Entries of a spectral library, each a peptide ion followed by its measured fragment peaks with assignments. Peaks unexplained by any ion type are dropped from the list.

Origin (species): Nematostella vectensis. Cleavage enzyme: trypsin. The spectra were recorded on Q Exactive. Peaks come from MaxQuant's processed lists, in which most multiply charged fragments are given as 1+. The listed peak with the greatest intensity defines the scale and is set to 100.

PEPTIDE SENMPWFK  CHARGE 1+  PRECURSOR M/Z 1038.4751
```
[577.314:100] y4
[331.124:13] b3
[294.181:11] y2
[708.353:8] y5
[745.299:7] b6
[462.164:5] b4
[559.215:5] b5
[559.300:4] y4-H2O
[874.350:4] b7-H2O
[822.397:4] y6
[434.173:3] a4
```
Confidence in the match: high

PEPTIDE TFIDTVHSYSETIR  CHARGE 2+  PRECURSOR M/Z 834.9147
```
[992.480:100] y8
[855.420:42] y7
[221.128:36] a2
[249.123:34] b2
[1307.624:32] y11
[173.129:28] int TV-CO
[1420.702:27] y12
[1091.545:21] y9
[175.119:20] y1
[1192.602:15] y10
[768.396:12] y6
[201.123:9] int TV
[605.322:9] y5
[120.081:9] imm(F)
[596.803:8] y10²⁺
[560.271:7] b5-H2O
[389.250:6] y3
[136.075:6] imm(Y)
[487.737:5] y8-H2O²⁺
[362.208:5] b3
[578.282:5] b5
[659.337:5] b6-H2O
[814.402:5] b7
[1567.773:5] y13
[477.235:4] b4
[701.848:4] y12-H2O²⁺
[974.464:4] y8-H2O
[312.155:4] int IDT-H2O
[330.167:2] int IDT
[459.225:2] b4-H2O
```
Confidence in the match: high

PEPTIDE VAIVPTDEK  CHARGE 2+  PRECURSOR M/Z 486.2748
```
[86.097:100] imm(L/I)
[589.283:93] y5
[72.081:72] imm(V)
[171.113:51] b2
[143.118:41] a2
[284.197:38] b3
[185.165:21] int IV-CO
[688.349:21] y6
[129.102:16] y1-H2O
[70.066:15] imm(P)
[276.155:13] y2
[84.081:12] imm(K-NH3)
[801.434:12] y7
[443.178:10] int PTDE
[571.272:9] y5-H2O
[295.144:8] y5²⁺
[213.159:8] int IV
[258.145:8] y2-H2O
[147.113:7] y1
[314.135:7] int PTD
[391.182:6] y3
[102.055:5] imm(E)
[185.128:5] int AI
[872.473:5] y8
[84.045:3] imm(E-H2O)
[157.134:3] int AI-CO
[130.087:2] y1-NH3
[492.232:2] y4
[344.678:2] y6²⁺
[413.202:2] int VPTD
[199.106:2] int PT
```
Confidence in the match: high

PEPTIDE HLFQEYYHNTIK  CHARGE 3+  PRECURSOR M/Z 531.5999
```
[110.072:100] imm(H)
[136.076:90] imm(Y)
[251.150:59] b2
[129.102:57] y1-H2O
[1592.785:50] prec
[223.155:46] a2
[147.113:46] y1
[655.319:43] b5
[130.086:42] y1-NH3
[120.081:33] imm(F)
[612.348:33] y5
[1333.591:30] b10
[775.408:29] y6
[1232.548:28] b9
[1315.580:21] b10-H2O
[526.277:19] b4
[380.207:15] b3-H2O
[1178.555:14] y9-NH3
[938.471:14] y7
[1342.646:13] y10
[1118.505:13] b8
[1067.516:12] y8
[475.288:12] y4
[398.220:11] b3
[818.382:11] b6
[276.134:9] int FQ
[981.453:7] b7
[252.109:7] int HN
[388.209:7] y6²⁺
[301.130:7] int YH
[260.196:6] y2
[469.739:5] y7²⁺
[361.243:5] y3
```
Confidence in the match: high

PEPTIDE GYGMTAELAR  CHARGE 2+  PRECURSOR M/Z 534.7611
```
[193.097:100] a2
[136.076:68] imm(Y)
[848.428:59] y8
[660.367:55] y6
[278.113:48] b3
[86.097:45] imm(L/I)
[221.092:29] b2
[559.320:27] y5
[830.417:16] y8-H2O
[175.119:15] y1
[104.053:13] imm(M)
[488.283:12] y4
[791.407:10] y7
[359.240:9] y3
[246.155:5] y2
[161.074:4] int GM-CO
[642.356:4] y6-H2O
[409.152:4] b4
[158.092:2] y1-NH3
[189.069:2] int GM
[173.092:2] int TA
[233.093:2] int MT
[84.045:2] imm(E-H2O)
[74.061:2] imm(T)
[290.116:2] int GMT
[342.214:2] y3-NH3
[229.129:2] y2-NH3
[145.097:2] int TA-CO
[302.135:2] int TAE
```
Confidence in the match: high